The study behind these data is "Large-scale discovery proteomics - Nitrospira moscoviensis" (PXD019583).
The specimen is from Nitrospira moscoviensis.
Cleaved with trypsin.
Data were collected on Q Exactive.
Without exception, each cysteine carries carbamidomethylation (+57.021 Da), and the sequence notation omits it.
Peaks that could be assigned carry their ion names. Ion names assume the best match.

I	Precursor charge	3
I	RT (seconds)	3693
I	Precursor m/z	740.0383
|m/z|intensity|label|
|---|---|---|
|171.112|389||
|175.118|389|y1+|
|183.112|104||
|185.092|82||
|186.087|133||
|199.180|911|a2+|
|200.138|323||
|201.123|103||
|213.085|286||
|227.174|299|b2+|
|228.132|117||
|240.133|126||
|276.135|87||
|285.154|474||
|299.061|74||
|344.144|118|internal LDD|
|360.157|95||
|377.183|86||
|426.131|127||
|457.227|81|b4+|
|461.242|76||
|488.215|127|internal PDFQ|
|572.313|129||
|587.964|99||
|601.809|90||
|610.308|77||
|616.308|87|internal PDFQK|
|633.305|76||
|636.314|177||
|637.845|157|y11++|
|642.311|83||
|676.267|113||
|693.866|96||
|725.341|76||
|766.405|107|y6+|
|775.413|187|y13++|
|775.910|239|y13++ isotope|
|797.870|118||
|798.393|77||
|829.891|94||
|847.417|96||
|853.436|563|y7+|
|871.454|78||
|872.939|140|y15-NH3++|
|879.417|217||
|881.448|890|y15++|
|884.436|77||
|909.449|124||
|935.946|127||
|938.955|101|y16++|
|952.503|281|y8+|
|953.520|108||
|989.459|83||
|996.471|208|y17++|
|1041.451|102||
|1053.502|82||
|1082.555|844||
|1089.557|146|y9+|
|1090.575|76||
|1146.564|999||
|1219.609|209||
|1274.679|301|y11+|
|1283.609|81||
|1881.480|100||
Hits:
1) ILDDPDFQKGHVSTTFLER (prob. 99%)
PTMs: none | Molecular formula: C99H152N26O32 | Precursor mass error: -6.1 ppm | Share of listed intensity explained: 42% | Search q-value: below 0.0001 | Protein: Biotin carboxylase (accC, A0A0K2GCB2) | Observed mass: 2217.093 Da | Stretches of unproven order: P5-D6, F7-Q8, K9-G10, T14-E18